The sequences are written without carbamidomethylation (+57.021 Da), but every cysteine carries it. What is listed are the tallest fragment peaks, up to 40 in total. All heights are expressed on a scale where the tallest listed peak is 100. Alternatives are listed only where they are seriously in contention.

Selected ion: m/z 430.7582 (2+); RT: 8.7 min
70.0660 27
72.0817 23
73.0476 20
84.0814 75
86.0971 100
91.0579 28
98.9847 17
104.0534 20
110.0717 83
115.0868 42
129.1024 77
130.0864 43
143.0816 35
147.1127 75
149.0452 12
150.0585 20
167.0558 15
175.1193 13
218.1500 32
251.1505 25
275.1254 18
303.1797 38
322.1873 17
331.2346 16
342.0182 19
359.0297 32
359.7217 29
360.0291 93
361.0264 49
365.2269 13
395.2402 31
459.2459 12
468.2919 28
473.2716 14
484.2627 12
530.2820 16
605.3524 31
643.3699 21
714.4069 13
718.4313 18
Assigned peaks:
K-NH3 immonium: 84.08
L/I immonium: 86.10
H immonium: 110.07
a2: 115.09
y1-H2O: 129.10
y1-NH3: 130.09
b2: 143.08
y1: 147.11
y2: 218.15
int LH: 251.15
int HH: 275.13
y5(2+): 303.18
b6(2+): 322.19
y3: 331.23
y6(2+): 359.72
y7(2+): 395.24
int ALHH: 459.25
y4: 468.29
b5: 530.28
y5: 605.35
b6: 643.37
b7: 714.41
y6: 718.43
Candidates: {"AALHHLAK": 0.99}
Molecular formula: C39H65N13O9; Precursor error: -1.1 ppm; Matched intensity: 67%; Backbone bonds with an ion: 7 of 7; Precursor neutral mass: 859.502 Da

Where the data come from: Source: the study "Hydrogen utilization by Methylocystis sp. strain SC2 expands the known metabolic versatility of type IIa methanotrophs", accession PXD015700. Taxonomy: Methylocystis hydrogenophila. Sample details: strain: SC2; material: cells. Cleavage enzyme: trypsin. Data were collected on Q Exactive.